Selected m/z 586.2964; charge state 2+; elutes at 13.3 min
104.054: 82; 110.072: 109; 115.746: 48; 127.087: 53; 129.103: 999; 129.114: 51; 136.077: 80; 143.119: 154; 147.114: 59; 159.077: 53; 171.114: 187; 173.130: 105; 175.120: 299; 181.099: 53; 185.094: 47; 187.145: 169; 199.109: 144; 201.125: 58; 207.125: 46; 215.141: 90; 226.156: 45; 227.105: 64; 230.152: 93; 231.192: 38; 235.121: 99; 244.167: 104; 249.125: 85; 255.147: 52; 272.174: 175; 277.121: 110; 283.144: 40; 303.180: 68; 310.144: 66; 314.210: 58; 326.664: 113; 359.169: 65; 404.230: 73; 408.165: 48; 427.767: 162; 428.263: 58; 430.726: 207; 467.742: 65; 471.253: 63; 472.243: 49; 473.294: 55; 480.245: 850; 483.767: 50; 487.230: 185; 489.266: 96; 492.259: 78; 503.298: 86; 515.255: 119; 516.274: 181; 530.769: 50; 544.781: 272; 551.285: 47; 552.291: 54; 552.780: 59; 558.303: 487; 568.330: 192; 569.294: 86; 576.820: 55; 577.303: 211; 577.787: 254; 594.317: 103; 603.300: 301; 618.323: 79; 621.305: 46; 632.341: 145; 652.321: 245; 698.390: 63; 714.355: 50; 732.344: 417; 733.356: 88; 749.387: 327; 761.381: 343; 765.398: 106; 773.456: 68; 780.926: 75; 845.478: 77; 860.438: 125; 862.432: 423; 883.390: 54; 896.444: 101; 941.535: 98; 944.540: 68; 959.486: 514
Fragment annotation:
- imm R, 129.114
- y1, 175.120
- a2, 185.094
- y2, 303.180
- y6++, 430.726
- y7-H2O++, 471.253
- y3, 489.266
- b5-H2O, 551.285
- b5, 569.294
- parent-NH3++, 577.787
- y4, 603.300
- y5, 732.344
- y6, 860.438
Assignment: (-17.03)-QTVKENWQR [0.90]
Calculated monoisotopic mass: 1170.5782 Da
Precursor mass error: +0.1 ppm
Bonds covered: 6 of 8
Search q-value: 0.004
Species: Acididesulfobacillus acetoxydans
Neutral mass: 1170.578 Da

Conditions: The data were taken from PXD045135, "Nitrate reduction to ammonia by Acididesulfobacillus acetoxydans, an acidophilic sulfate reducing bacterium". Source species: Acididesulfobacillus acetoxydans. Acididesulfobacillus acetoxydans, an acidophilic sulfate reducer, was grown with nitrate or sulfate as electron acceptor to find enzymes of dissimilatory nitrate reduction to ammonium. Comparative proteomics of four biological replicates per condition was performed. The protein sample was treated with trypsin for digestion. Instrument: Orbitrap Exploris 480; fragmentation: HCD.